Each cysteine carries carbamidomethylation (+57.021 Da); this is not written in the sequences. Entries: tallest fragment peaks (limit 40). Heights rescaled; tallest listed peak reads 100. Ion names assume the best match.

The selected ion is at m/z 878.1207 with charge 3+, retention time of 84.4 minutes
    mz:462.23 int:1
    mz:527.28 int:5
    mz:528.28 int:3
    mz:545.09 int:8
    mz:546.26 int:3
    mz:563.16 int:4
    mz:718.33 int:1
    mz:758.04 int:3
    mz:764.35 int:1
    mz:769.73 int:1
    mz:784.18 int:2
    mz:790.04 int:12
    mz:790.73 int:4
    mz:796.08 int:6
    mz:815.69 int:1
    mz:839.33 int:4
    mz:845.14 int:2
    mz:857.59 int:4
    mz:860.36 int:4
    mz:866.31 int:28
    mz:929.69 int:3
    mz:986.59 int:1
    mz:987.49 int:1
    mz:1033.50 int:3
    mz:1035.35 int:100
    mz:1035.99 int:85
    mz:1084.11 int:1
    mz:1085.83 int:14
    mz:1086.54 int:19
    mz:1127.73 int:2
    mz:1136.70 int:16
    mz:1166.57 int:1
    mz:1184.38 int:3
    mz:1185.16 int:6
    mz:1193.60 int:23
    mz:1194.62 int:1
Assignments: y16++ (929.69), y18++ +PD (1035.35), y19++ +T (1086.54), y20++ +T (1136.70), y21++ +N (1193.60), y21+++ (796.08), b5+ (563.16), b5-H2O+ (545.09)
ID: VFNTTPDDLDLHVIYDVSHNIAK[Label:13C(6)]
Probability: 90%
Runners-up: none found
Molecular formula: C112[13C]6H180N30O38; Mass error: +4.8 ppm; Bonds covered: 5 of 22; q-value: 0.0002; Precursor neutral mass: 2631.340 Da

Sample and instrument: Species: Mus musculus. Experimental condition: strain: TtT/GF; material: cultured cells; silac mix: vehicle (light) and SB431542 TGFβ receptor I inhibitor (heavy); fraction: fraction 4. Cleavage enzyme: trypsin. What were the spectra measured on? LTQ Orbitrap. MS2 resolution: low (0.5 m/z tolerance).